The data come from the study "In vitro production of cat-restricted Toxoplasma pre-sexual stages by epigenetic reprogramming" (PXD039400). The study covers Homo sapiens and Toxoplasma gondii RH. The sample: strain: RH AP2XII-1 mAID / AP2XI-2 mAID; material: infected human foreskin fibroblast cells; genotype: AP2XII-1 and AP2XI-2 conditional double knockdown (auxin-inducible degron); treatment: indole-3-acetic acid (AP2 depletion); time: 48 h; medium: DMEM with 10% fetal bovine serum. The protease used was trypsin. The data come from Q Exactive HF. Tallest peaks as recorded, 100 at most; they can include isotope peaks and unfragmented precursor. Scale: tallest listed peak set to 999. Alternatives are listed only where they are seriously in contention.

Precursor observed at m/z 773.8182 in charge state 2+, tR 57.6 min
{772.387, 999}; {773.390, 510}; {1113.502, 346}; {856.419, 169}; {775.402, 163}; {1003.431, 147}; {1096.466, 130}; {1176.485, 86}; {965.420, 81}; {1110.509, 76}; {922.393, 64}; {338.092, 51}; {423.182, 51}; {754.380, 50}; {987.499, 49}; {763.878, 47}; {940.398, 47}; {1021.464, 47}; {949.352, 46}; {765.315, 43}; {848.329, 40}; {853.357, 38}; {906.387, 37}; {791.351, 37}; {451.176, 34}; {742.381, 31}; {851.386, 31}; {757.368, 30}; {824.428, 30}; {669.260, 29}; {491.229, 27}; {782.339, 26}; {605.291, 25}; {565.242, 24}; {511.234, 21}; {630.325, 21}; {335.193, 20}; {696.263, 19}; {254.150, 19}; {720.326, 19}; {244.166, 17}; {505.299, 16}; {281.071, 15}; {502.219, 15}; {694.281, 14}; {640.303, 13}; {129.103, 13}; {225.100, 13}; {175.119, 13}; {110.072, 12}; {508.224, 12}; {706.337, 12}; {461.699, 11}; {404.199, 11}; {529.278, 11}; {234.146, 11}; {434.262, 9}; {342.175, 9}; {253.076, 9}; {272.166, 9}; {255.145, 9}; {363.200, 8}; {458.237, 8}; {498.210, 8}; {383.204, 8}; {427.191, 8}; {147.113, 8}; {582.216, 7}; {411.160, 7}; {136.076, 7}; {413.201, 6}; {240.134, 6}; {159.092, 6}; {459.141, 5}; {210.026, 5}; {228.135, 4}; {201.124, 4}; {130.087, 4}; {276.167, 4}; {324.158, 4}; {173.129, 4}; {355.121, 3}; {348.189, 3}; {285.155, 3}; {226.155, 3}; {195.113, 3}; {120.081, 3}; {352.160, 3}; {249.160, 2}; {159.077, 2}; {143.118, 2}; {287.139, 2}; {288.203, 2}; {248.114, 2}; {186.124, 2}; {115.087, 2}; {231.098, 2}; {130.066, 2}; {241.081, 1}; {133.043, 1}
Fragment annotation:
mz,ion
147.113,y1 +K
244.166,y2 +P
404.199,y3 +C(cam)
491.229,y4 +S
851.386,y7 +C(cam)TV
965.420,y8 +N
1096.466,y9 +M
281.071,b2 +C(pyrocam)H
338.092,b3 +G
451.176,b4 +I
582.216,b5 +M
696.263,b6 +N
129.103,y1-H2O
130.087,y1-NH3
226.155,y2-H2O
253.076,a2
423.182,a4
765.315,prec-NH3²⁺
110.072,immonium H
133.043,immonium C(cam)
Peptide candidates: {"C(pyrocam)HGIMNC(cam)TVSC(cam)PK": 0.75}
Precursor neutral mass: 1545.622 Da